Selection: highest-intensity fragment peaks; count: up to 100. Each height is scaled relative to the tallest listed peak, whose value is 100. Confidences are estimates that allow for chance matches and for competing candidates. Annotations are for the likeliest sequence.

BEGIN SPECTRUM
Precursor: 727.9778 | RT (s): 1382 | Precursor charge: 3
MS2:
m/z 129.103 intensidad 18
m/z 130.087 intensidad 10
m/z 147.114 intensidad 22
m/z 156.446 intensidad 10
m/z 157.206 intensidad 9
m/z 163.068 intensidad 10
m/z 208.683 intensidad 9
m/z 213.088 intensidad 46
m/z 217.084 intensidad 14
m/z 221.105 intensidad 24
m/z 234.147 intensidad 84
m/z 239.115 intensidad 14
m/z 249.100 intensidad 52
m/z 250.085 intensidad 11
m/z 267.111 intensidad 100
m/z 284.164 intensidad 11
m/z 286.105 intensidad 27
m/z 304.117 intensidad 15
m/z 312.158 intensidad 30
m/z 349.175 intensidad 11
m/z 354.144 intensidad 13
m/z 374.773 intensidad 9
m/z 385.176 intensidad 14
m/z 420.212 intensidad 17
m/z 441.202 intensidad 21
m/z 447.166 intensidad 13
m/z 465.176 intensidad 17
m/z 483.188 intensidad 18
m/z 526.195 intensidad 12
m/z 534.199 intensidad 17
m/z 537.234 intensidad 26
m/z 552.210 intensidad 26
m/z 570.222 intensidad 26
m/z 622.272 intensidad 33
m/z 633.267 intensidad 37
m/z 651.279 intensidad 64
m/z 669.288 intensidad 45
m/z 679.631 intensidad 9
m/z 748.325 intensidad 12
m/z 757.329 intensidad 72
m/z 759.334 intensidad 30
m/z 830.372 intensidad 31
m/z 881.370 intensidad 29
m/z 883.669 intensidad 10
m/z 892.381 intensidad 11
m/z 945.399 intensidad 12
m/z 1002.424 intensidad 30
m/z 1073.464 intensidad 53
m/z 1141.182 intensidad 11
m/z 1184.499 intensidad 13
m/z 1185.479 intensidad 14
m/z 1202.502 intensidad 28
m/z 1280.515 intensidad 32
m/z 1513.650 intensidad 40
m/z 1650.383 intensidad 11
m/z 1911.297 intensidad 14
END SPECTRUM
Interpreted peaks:
267.111,b2
234.147,y2
757.329,y15++
1073.464,y11
249.100,b2-H2O
213.088,int PD
669.288,b6
1513.650,y15
622.272,y6
830.372,y8
1002.424,y10
312.158,int VPD
759.334,y7
881.370,b8
1202.502,y12
286.105,int SES-H2O
552.210,b5-H2O
570.222,b5
537.234,y11++
147.114,y1
441.202,int PDVE
483.188,b4
129.103,y1-H2O
465.176,b4-H2O
420.212,y4
304.117,int SES
239.115,a2
217.084,int SE
1185.479,y12-NH3
354.144,b3
1184.499,y12-H2O
945.399,y9
748.325,b7-H2O
349.175,y3
284.164,int SVP
130.087,y1-NH3
Proposed sequence: EHSESVPDVEAGDAHSDADSK
Probability correct: 99%
Modifications: none; Monoisotopic mass: 2180.9094 Da; Precursor error: +1.0 ppm; Explained intensity: 76%; Bond coverage: 17 of 20; Protein's organism: Trichoplusia ni; Stretches of unproven order: E1-H2, P7-D8, S16-D17

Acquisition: This one is from Trichoplusia ni. Complexes overexpressed in High Five cells, purified by HisTrap and size-exclusion chromatography; in-solution urea denaturation, DTT/IAA, digestion with trypsin, LysC or AspN (semi-specific N-terminal search); Orbitrap Exploris 480. Sample conditions: strain: High Five cells; material: purified recombinant human UBR4/KCMF1/CALM1 complex with copurified insect proteins; extract: HisTrap affinity and size-exclusion purification. Protease used: trypsin. Instrument: Orbitrap Exploris 480, HCD.